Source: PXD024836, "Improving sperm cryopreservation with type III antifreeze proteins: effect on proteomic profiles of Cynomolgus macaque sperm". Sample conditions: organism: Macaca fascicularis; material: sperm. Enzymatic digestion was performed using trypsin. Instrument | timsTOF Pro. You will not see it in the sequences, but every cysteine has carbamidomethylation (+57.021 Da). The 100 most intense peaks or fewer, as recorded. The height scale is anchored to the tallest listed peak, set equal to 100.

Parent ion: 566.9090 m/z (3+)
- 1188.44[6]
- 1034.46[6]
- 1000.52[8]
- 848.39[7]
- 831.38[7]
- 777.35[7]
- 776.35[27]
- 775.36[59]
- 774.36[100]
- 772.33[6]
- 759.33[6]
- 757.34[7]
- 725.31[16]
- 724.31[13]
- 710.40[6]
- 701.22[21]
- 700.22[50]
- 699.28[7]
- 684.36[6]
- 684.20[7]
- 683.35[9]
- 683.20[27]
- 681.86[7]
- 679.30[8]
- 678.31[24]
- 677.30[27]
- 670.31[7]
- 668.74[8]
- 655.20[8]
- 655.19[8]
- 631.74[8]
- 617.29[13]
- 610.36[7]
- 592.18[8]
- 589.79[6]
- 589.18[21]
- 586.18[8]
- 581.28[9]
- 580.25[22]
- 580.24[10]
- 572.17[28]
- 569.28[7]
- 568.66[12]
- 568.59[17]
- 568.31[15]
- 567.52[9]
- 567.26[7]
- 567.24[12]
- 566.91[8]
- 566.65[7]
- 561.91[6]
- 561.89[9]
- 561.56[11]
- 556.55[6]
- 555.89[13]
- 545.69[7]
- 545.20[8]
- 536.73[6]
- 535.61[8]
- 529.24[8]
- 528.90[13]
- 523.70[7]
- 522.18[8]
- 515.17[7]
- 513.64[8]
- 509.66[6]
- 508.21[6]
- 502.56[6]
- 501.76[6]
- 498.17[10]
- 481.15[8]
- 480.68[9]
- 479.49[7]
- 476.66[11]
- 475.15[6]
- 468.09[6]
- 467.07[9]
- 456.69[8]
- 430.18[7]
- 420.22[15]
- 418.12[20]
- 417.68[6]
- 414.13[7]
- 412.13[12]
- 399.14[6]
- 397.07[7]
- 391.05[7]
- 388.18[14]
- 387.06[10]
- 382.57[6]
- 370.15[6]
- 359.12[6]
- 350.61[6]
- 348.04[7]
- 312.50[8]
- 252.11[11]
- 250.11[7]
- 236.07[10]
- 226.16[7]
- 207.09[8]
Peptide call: NHCCQPKPPCCIK
Estimated confidence: 0.99
Modified residues: only the fixed ones; Calculated mass: 1697.7259 Da; Mass error: -12.2 ppm; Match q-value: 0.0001; Neutral mass: 1697.705 Da; Order not fixed by the main ion series: C11-K13
Fragment ions:
y6 774.36
y6 iso1 775.36
b5 700.22
b4 572.17
y5 677.30
b5-17 683.20
y4 580.25
b5 iso1 701.22
internal-PCC 418.12
y3 420.22
y11^2+ 724.31
y12^3+ 528.90
parent^3+ iso1 567.24
b3 412.13
b2 252.11
parent^3+ 566.91
y12^3+ iso1 529.24
internal-HCCQ 586.18
b10-17^2+ 631.74
b5-17 iso1 684.20
internal-PPCC 515.17
y6-17 757.34
b6^2+ 399.14
b5^2+ 350.61